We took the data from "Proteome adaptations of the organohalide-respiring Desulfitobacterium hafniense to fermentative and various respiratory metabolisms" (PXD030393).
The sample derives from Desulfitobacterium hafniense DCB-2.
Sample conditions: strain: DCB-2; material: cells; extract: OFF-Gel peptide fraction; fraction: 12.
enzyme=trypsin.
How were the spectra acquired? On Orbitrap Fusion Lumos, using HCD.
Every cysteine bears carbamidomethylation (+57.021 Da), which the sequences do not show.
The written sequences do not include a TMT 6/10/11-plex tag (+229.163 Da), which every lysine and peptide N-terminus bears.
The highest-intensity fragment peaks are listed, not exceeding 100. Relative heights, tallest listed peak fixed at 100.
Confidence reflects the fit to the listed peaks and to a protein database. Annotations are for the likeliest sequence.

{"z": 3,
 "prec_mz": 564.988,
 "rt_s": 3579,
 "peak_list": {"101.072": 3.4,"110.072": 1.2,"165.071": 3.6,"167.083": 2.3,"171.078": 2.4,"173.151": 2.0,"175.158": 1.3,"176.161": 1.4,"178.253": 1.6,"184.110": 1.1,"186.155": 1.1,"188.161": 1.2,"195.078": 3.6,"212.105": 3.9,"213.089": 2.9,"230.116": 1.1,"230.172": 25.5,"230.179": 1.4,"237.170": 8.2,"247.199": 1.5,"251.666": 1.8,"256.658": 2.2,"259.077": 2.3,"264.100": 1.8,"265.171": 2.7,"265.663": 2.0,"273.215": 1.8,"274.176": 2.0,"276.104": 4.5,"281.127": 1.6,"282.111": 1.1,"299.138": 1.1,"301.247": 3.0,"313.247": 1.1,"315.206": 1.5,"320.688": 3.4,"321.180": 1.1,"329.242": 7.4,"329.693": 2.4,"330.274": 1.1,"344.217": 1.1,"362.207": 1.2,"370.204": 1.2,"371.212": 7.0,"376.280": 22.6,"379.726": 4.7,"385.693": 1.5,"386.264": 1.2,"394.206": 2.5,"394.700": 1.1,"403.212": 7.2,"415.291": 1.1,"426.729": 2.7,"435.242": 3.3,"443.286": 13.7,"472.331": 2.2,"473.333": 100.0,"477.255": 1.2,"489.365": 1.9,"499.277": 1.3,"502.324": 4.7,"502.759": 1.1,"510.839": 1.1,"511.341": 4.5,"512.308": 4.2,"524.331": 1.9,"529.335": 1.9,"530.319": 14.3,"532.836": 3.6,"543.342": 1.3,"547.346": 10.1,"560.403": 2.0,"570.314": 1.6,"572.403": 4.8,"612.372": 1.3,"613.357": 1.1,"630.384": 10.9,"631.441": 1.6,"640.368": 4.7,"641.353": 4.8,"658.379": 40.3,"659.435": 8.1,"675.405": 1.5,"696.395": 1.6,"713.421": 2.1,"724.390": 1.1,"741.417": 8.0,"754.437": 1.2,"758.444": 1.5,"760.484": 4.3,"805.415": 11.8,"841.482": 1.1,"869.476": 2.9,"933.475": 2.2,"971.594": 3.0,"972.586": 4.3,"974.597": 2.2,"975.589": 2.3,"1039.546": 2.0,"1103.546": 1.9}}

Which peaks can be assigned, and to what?
- Imm-Q, 101.072
- internal-QT-H2O, 212.105
- internal-QT, 230.116
- tag ion, 230.172
- y2²⁺, 237.170
- internal-QM[Oxidation], 276.104
- a1, 301.247
- b1, 329.242
- y1, 376.280
- a2, 415.291
- b2, 443.286
- y2, 473.333
- a3, 502.324
- b3-H2O, 512.308
- b3, 530.319
- y3, 572.403
- a4, 630.384
- b4-H2O, 640.368
- b4-NH3, 641.353
- b4, 658.379
- y4, 659.435
- b5-CH4SO, 741.417
- y5, 760.484
- b5, 805.415
- b6-CH4SO, 869.476
- b6, 933.475
- b8-H2O, 1103.546

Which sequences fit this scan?
VNSQM[Oxidation]QTSVPK
How sure: 0.99

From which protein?
Dihydrolipoyl dehydrogenase (Dhaf_4074, B8FT67), residues 292 to 302.

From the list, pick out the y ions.
y1, y2, y3, y4 and y5.

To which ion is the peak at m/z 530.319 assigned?
m/z 530.319 is b3: the first 3 residues (VNS), charge 1+.

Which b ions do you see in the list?
b1, b2, b3, b4, b5 and b6.